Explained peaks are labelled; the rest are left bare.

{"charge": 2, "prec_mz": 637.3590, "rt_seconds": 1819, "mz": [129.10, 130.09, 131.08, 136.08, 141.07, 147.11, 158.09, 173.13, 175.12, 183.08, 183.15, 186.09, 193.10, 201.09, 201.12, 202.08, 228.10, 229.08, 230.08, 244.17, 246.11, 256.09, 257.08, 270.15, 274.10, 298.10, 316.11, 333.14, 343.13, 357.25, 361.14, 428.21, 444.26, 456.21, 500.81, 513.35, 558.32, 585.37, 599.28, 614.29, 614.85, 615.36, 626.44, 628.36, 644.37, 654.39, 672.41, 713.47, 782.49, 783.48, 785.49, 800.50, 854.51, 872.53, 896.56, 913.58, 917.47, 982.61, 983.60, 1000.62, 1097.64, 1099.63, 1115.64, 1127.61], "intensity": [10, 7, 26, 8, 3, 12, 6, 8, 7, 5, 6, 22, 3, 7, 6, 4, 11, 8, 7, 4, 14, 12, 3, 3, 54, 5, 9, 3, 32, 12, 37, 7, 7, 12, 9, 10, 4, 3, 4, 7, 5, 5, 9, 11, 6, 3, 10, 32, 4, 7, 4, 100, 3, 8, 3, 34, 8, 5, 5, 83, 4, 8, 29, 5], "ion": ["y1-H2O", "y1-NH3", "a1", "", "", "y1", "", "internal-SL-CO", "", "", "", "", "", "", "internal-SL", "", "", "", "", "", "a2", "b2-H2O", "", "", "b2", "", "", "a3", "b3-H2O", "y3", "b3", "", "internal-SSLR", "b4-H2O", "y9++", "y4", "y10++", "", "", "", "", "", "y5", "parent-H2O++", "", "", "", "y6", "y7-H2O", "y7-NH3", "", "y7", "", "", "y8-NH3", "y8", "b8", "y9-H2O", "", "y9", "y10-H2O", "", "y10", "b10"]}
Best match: [+57.0215]-TDSLSSLRPIK
P(correct): 80%
Precursor neutral mass: 1272.703 Da

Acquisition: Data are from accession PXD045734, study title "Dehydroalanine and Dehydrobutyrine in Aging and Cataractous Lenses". The analysed material came from Homo sapiens. The sample: material: lens fiber cells; extract: urea-insoluble fraction. The proteins had been digested by trypsin. Instrument: Q Exactive (fragmentation by HCD).